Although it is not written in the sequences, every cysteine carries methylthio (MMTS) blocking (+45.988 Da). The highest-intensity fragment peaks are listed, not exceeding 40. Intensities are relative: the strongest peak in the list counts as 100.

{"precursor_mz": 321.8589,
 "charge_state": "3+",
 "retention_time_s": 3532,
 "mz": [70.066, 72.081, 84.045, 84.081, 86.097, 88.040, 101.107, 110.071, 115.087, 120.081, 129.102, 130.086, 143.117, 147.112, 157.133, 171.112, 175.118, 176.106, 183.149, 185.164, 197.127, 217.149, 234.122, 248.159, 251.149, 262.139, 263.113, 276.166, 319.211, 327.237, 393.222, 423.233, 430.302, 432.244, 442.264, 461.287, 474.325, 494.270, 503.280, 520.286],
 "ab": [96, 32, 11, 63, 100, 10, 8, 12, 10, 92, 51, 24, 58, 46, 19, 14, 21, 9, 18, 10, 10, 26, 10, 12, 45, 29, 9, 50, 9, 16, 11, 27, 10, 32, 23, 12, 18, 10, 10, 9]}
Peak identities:
70.07,imm(P)
84.08,imm(K-17)
86.10,imm(L/I)
88.04,imm(D)
101.11,imm(K)
110.07,imm(H)
129.10,y1-18
130.09,y1-17
147.11,y1
251.15,b2
262.14,y2
432.24,y4
461.29,b4
503.28,y5
ID: LHPLAGLDK - almost certain
Chemical formula: C44H74N12O12
Error: -0.0 ppm
Backbone bonds with an ion: 5 of 8
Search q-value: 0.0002
Residues whose order the peaks leave open: L1-H2, P3-L4, G6-L7

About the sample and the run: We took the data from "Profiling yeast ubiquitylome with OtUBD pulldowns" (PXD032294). In terms of species, the sample is from Saccharomyces cerevisiae. Conditions of this sample: material: whole cell lysate, affinity pulldown eluate; medium: YPD; time: mid-exponential phase. The protease used was trypsin. Mass spectrometer: Q Exactive.